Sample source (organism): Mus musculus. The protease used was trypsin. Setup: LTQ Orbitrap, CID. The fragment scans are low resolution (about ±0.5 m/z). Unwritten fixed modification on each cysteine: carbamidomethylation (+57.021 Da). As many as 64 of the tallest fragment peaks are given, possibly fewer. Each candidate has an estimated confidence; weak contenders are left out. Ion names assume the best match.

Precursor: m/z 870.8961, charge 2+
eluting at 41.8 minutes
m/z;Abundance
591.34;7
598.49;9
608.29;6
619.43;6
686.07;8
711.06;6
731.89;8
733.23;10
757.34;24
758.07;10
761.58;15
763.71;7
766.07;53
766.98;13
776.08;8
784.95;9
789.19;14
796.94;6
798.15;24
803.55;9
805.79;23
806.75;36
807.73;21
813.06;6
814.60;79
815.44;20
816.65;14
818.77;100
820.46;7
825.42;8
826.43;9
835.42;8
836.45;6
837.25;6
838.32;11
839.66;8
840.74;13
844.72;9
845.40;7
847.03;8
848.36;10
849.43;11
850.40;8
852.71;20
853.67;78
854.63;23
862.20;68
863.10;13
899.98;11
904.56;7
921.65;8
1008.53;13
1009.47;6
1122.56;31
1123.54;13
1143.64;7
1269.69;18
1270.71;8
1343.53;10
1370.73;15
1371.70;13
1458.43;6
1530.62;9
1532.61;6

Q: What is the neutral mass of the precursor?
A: (m/z − 1.00728) × 2 = 1739.778 Da.

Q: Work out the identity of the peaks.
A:
ion	m/z
y(5)	598.49
y(6)	761.58
y(7)	921.65
y(8)	1008.53
y(9)	1122.56
y(10)	1269.69
y(11)	1370.73
y(11) 2+	686.07
y(12)	1530.62
y(12) 2+	766.07
y(13) 2+	814.60
b(5)	619.43
b(7)	820.46
b(9)	1143.64
b(11)	1343.53
b(13) 2+	798.15
y(7)-NH3	904.56
a(5)	591.34
parent-H2O 2+	862.20
y(8) 13C	1009.47
y(9) 13C	1123.54
y(10) 13C	1270.71
y(11) 13C	1371.70

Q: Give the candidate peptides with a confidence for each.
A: LPCTFNSCYTVNHK
Certainty: confident

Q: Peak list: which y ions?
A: y5, y6, y7, y8, y9, y10, y11, y12 and y13.

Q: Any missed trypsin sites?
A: No site was missed.

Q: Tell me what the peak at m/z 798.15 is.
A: What appears at m/z 798.15 is b(13) 2+, namely the first 13 residues (LPCTFNSCYTVNH), charge 2+.